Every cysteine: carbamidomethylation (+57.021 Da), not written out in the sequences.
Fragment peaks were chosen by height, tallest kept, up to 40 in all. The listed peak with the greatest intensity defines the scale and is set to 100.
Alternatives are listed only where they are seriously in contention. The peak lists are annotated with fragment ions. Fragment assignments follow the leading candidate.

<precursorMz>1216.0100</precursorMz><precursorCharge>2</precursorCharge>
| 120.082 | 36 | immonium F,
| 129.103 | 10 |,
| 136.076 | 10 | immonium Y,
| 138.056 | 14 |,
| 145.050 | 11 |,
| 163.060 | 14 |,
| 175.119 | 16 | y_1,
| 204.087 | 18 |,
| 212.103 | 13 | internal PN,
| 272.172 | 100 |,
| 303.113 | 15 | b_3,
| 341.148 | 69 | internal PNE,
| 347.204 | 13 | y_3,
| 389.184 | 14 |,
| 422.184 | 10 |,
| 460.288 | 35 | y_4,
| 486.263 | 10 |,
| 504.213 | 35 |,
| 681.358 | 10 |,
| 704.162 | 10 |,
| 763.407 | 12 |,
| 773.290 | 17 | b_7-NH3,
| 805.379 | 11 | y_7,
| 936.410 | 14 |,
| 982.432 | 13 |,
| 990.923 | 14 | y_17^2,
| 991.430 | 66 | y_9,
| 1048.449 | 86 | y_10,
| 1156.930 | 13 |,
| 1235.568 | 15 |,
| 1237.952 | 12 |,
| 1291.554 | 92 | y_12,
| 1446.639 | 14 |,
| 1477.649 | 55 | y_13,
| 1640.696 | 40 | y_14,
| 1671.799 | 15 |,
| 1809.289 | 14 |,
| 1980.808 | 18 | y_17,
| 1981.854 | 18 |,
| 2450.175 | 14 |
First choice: MNGFPNEYWGWGGEDDDIATR isolated at M+1 0.90
Matched intensity: 60%; Protein match: Beta-1,4-galactosyltransferase 3 (B4GALT3, O60512); Taxon: Homo sapiens; Neutral mass: 2430.005 Da (M+1 peak)

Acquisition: Species sampled: Homo sapiens. Proteins were digested with trypsin. Ion dissociation was performed by HCD.